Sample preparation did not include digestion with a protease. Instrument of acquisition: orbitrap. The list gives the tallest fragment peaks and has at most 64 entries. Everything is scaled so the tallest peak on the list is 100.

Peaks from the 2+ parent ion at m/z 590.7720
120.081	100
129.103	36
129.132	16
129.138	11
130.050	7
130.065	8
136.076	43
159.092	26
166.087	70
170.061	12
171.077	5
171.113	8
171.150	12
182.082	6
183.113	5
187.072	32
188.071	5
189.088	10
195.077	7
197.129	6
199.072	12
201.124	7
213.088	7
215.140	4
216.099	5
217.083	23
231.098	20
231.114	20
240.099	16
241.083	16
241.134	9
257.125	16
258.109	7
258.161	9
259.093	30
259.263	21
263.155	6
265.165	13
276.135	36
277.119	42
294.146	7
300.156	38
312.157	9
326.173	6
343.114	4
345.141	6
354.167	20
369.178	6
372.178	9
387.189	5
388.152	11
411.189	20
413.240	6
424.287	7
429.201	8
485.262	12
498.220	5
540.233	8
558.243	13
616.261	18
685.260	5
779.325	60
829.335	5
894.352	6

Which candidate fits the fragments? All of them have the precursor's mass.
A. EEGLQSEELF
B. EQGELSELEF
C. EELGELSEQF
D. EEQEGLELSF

Answer: C, EELGELSEQF. b and y ions with a match: 3 for A, 2 for B, 6 for C and 2 for D.

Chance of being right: 0.99
Fragment ions: 166.087: y1, 294.146: y2, 259.093: b2, 372.178: b3, 429.201: b4, 558.243: b5, 276.135: y2-18, 277.119: y2-17, 241.083: b2-18, 354.167: b3-18, 411.189: b4-18, 540.233: b5-18, 231.098: a2, 300.156: ELG internal, 345.141: SEQ internal, 387.189: GELS internal, 413.240: LGEL internal, 120.081: immonium F